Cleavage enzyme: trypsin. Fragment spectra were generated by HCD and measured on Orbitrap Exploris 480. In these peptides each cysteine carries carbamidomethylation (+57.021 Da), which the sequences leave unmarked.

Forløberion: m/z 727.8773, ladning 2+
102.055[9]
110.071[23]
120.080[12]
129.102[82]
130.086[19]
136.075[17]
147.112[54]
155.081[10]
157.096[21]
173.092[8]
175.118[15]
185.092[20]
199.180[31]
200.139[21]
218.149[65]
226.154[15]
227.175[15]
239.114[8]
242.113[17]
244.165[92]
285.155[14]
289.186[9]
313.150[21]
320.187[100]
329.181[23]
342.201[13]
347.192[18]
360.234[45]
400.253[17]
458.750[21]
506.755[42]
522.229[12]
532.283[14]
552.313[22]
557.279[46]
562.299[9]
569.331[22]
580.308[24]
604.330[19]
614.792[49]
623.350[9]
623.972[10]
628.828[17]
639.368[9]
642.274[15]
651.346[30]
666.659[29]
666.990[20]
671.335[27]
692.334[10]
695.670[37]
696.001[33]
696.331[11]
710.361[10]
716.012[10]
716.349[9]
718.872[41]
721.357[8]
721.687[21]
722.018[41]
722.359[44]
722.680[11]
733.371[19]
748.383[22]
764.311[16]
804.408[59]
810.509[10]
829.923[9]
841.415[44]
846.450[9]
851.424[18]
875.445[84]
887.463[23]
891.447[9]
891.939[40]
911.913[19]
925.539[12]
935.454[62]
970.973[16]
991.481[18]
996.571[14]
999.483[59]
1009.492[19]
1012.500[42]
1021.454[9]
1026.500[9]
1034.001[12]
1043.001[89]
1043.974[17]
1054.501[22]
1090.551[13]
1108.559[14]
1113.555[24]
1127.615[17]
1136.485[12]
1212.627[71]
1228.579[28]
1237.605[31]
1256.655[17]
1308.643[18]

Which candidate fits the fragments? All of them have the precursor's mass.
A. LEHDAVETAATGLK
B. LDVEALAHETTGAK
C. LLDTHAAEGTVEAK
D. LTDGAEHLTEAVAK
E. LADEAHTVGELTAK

LLDTHAAEGTVEAK, option C.

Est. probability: 0.99
Ions assigned:
m/z 875.445: y9
m/z 129.102: y1-H2O
m/z 218.149: y2
m/z 804.408: y8
m/z 147.112: y1
m/z 614.792: y12²⁺
m/z 557.279: y11²⁺
m/z 1012.500: y10
m/z 506.755: y10²⁺
m/z 718.872: precursor-H2O²⁺
m/z 199.180: a2
m/z 1237.605: b12
m/z 651.346: b6
m/z 1228.579: y12
m/z 671.335: y13²⁺
m/z 1113.555: y11
m/z 580.308: b5
m/z 329.181: y3-H2O
m/z 110.071: imm(H)
m/z 552.313: a5
m/z 130.086: y1-NH3
m/z 1009.492: b10
m/z 733.371: y7
m/z 604.330: y6
m/z 991.481: b10-H2O
m/z 851.424: b8
m/z 1308.643: b13
m/z 347.192: y3
m/z 227.175: b2
m/z 1108.559: b11
m/z 1090.551: b11-H2O
m/z 342.201: b3
m/z 102.055: imm(E)
m/z 716.349: y7-NH3
m/z 562.299: b5-H2O
m/z 623.350: a6
Another precursor seems to contribute: AKEMADKLPEVPK [z=2] - b2 200.139, y2 244.165, y5 569.331, y7 810.509, b8 887.463, y8 925.539, y9 996.571, y10 1127.615, b11 1212.627, y11 1256.655